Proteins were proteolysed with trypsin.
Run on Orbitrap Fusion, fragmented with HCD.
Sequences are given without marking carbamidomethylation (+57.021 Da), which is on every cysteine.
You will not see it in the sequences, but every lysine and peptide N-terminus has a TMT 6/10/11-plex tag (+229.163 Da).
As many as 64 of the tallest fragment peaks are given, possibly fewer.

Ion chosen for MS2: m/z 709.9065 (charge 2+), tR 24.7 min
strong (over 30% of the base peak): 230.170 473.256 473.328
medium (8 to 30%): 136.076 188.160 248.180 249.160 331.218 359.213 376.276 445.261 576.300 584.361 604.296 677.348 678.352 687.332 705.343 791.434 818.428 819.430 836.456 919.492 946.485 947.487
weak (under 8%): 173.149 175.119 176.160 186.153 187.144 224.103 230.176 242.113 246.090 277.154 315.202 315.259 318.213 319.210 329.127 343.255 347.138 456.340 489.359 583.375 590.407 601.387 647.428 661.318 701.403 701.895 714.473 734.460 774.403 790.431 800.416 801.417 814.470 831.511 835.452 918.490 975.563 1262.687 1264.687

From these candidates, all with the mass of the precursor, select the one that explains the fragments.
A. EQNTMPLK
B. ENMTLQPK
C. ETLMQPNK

The peptide is ENMTLQPK (B). Totals of matched b and y ions: 3 for A, 10 for B and 2 for C.

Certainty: very high
Annotated peaks: 230.17 cleaved tag; 246.09 internal NM; 329.13 internal NMT-H2O; 331.22 a1; 347.14 internal NMT; 359.21 b1; 376.28 y1; 445.26 a2; 473.26 b2; 473.33 y2; 576.30 a3; 583.38 y3-H2O; 584.36 y3-NH3; 601.39 y3; 604.30 b3; 677.35 a4; 687.33 b4-H2O; 705.34 b4; 714.47 y4; 790.43 a5; 800.42 b5-H2O; 818.43 b5; 918.49 a6; 946.49 b6